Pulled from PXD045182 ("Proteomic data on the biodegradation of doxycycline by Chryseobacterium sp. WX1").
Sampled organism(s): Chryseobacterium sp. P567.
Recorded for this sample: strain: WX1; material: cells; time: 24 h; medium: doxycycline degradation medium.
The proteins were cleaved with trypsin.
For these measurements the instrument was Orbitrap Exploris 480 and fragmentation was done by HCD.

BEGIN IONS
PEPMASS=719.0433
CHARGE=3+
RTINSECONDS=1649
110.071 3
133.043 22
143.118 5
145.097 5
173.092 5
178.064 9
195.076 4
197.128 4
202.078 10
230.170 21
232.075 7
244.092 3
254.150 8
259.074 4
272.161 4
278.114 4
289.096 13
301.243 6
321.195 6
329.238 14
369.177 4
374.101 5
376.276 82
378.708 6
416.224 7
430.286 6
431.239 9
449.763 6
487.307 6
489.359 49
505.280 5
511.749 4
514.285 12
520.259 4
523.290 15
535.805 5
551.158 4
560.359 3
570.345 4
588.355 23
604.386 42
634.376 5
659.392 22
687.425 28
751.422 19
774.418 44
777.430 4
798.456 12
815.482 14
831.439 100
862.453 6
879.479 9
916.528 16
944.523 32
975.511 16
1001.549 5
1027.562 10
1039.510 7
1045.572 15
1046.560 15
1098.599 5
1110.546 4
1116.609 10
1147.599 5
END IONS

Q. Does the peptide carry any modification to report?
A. Yes. The peptide carries the following: a TMT 6/10/11-plex tag on the N-terminus, carbamidomethylation on C11, oxidation on M13 and a TMT 6/10/11-plex tag on K16.

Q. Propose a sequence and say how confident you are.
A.
  [+229.1629]-VTGTADGITAC[+57.0215]QM[+15.9949]DIK[+229.1629] 99%

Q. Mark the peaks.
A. 376.276 y1; 489.359 y2; 604.386 y3; 751.422 y4; 879.479 y5; 1039.510 y6; 520.259 y6++; 1110.546 y7; 329.238 b1; 430.286 b2; 487.307 b3; 588.355 b4; 659.392 b5; 774.418 b6; 831.439 b7; 944.523 b8; 1045.572 b9; 1116.609 b10; 687.425 y4-CH4SO; 815.482 y5-CH4SO; 862.453 y5-NH3; 431.239 y5-H2O++; 975.511 y6-CH4SO; 511.749 y6-NH3++; 1147.599 y8-CH4SO; 570.345 b4-H2O; 1027.562 b9-H2O; 1098.599 b10-H2O; 301.243 a1; 560.359 a4; 916.528 a8; 145.097 TA-CO internal; 173.092 TA internal; 232.075 AC[+57.0215] internal; 244.092 ADG internal; 254.150 GIT-H2O internal; 272.161 GIT internal; 289.096 C[+57.0215]Q internal; 551.158 C[+57.0215]QM[+15.9949]D internal; 133.043 imm(C(cam)); 230.170 whole tag

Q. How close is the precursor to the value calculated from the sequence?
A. Since the calculated m/z is 719.0428, the error works out to +0.7 ppm.

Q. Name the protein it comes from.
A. Polyribonucleotide nucleotidyltransferase (pnp, A0A411DQJ8, Chryseobacterium indologenes), residues 503 to 518; number of other genes with the same peptide: 1.